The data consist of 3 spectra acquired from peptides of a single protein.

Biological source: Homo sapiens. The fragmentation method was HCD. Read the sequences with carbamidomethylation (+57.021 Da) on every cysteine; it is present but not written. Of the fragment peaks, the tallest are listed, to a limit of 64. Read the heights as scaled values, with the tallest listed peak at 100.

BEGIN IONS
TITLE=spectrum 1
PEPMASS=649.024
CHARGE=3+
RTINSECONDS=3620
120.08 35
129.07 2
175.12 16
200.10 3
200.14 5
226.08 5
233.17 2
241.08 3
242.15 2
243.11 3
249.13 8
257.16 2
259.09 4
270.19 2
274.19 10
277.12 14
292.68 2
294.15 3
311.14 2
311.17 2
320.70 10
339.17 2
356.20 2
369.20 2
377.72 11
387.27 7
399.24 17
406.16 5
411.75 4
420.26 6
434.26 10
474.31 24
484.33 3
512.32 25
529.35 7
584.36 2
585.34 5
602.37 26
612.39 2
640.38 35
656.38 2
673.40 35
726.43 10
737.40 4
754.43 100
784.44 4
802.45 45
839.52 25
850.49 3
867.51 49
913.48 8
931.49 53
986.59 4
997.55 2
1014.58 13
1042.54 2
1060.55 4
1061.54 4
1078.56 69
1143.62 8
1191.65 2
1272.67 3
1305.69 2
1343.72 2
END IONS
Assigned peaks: {"y1 +R": 175.12, "y2 +V": 274.19, "y3 +L": 387.27, "y4 +S": 474.31, "y5 +Q": 602.37, "y6 +A": 673.40, "y7 +E": 802.45, "y8 +E": 931.49, "y9 +F": 1078.56, "y10 +I": 1191.65, "y11 +N": 1305.69, "b2 +RI": 270.19, "b3 +E": 399.24, "b4 +I": 512.32, "b5 +Q": 640.38, "b5^2": 320.70, "b6 +N": 754.43, "b6^2": 377.72, "b7 +I": 867.51, "b7^2": 434.26, "b8 +F": 1014.58, "b9 +E": 1143.62, "b10 +E": 1272.67, "b11 +A": 1343.72, "y2-NH3": 257.16, "y5-H2O": 584.36, "y5-NH3": 585.34, "y5-H2O^2": 292.68, "y6-NH3": 656.38, "y7-H2O": 784.44, "y8-H2O": 913.48, "y9-H2O": 1060.55, "y9-NH3": 1061.54, "b6-NH3": 737.40, "b6-NH3^2": 369.20, "b7-NH3": 850.49, "b8-NH3": 997.55, "a4": 484.33, "a5": 612.39, "a6": 726.43, "a7": 839.52, "a8": 986.59, "int AQ": 200.10, "int EE-H2O": 241.08, "int IQ": 242.15, "int QN": 243.11, "int FE-CO": 249.13, "int EE": 259.09, "int FE": 277.12, "int IQN": 356.20, "int FEE": 406.16, "imm F": 120.08}
Putative peptide: RIEIQNIFEEAQSLVR 99%

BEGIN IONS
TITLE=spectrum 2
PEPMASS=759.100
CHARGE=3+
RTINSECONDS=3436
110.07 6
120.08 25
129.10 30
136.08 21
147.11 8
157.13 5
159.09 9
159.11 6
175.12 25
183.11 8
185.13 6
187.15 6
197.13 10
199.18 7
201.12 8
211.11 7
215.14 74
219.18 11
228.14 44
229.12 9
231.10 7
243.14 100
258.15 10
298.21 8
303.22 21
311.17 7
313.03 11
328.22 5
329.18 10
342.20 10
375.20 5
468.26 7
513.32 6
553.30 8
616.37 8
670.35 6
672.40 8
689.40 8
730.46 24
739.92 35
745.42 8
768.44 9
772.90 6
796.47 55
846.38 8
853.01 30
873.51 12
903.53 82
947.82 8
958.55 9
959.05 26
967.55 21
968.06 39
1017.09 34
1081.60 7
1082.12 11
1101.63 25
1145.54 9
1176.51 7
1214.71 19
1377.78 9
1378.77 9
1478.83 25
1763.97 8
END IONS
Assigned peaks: {"y1 +R": 175.12, "y2 +K": 303.22, "y5 +ALE": 616.37, "y6 +E": 745.42, "y7 +K": 873.51, "y9 +DL": 1101.63, "y10 +I": 1214.71, "y11 +Y": 1377.78, "y11^2": 689.40, "y12 +T": 1478.83, "y12^2": 739.92, "y13^2 +I": 796.47, "y14^2 +L": 853.01, "y15^2 +T": 903.53, "y16^2 +Q": 967.55, "y17^2 +V": 1017.09, "b2 +IE": 243.14, "b3 +V": 342.20, "y16-H2O^2": 958.55, "y16-NH3^2": 959.05, "b5-H2O": 553.30, "a2": 215.14, "int AL-CO": 157.13, "int AL": 185.13, "int EV-CO": 201.12, "int EV-H2O": 211.11, "int VQ": 228.14, "int EV": 229.12, "int KE": 258.15, "int VQT-H2O": 311.17, "int TLI": 328.22, "int VQT": 329.18, "imm Y": 136.08, "y16^2 13C": 968.06, "y11 13C": 1378.77}
Putative peptide: IEVQTLITYIDLKEALEKR 90%

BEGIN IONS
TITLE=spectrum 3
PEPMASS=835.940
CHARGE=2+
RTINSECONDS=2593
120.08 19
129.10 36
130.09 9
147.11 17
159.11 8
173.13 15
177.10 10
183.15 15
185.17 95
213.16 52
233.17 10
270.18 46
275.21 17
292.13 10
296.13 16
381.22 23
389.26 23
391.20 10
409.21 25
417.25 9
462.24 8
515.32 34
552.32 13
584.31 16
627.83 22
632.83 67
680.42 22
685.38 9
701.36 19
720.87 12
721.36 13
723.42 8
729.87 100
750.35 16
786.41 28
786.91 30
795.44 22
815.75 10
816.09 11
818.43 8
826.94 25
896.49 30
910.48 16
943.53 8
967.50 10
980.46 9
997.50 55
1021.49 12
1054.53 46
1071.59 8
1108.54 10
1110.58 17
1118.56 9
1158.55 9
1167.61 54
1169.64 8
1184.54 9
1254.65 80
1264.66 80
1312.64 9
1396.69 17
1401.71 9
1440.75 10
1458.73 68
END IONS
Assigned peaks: {"y1 +K": 147.11, "y2 +K": 275.21, "y4 +NY": 552.32, "y5 +K": 680.42, "y6 +D": 795.44, "y8 +SD": 997.50, "y9 +L": 1110.58, "y10 +G": 1167.61, "y10^2": 584.31, "y11 +S": 1254.65, "y11^2": 627.83, "y12 +F": 1401.71, "y12^2": 701.36, "y13 +G": 1458.73, "y13^2": 729.87, "y14^2 +I": 786.41, "b2 +VI": 213.16, "b3 +G": 270.18, "b4 +F": 417.25, "b13": 1396.69, "y1-H2O": 129.10, "y1-NH3": 130.09, "y13-H2O^2": 720.87, "y13-NH3^2": 721.36, "a2": 185.17, "a4": 389.26, "precursor-H2O^2": 826.94, "int GFS": 292.13, "imm F": 120.08, "y14^2 13C": 786.91}
Putative peptide: VIGFSGLSDDKNYKK 90%

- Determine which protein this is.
  BAG family molecular chaperone regulator 5 (BAG5, Q9UL15).

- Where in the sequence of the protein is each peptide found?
  VIGFSGLSDDKNYKK (27-41), RIEIQNIFEEAQSLVR (91-106), IEVQTLITYIDLKEALEKR (337-355).

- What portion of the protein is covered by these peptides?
  11% coverage, from 50 of 447 residues.